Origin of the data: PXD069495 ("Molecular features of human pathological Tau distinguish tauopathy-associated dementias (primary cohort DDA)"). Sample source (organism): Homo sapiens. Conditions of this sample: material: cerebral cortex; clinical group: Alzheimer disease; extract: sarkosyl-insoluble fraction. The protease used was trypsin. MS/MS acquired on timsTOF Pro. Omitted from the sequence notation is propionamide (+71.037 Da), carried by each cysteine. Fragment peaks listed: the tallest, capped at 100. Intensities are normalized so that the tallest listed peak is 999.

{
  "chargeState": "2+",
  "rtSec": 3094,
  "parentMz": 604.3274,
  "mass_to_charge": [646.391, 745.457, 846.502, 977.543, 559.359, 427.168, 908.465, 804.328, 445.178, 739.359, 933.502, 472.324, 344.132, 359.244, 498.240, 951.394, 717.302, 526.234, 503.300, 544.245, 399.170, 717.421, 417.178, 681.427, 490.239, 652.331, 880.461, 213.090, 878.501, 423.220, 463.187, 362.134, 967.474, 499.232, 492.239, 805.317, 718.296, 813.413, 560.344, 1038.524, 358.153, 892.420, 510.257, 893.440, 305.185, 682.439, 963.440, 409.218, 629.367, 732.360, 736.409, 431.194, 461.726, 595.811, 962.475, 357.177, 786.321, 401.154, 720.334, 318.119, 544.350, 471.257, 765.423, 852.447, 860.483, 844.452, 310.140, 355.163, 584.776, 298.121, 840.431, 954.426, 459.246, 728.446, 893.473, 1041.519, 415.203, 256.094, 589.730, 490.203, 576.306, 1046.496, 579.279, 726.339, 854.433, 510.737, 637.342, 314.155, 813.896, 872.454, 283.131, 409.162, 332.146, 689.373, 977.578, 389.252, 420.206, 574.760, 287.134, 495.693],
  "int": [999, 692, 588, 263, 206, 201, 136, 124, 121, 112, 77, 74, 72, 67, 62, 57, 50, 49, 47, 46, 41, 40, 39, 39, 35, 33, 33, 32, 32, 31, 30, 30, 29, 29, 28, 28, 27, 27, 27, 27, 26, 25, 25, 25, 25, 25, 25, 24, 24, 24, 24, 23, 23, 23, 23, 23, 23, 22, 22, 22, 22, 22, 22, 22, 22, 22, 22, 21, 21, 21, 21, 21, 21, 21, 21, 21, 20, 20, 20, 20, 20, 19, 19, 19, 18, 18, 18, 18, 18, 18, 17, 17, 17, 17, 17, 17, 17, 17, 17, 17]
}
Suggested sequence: ETMTVSSLAIR [99%]
Mods: none
Elemental formula: C50H90N14O18S
Precursor mass error: +10.3 ppm
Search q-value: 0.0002
Neutral mass: 1206.640 Da
Termini: one end was not made by the enzyme
Marked peaks: y6 646.391; y7 745.457; y8 846.502; y9 977.543; y5 559.359; b4-H2O 445.178; y4 472.324; b3-H2O 344.132; y3 359.244; b5-H2O 544.245; b2-H2O 213.090; b4 463.187; b3 362.134; b7-H2O 718.296; y6-NH3 629.367; precursor-NH3++ 595.811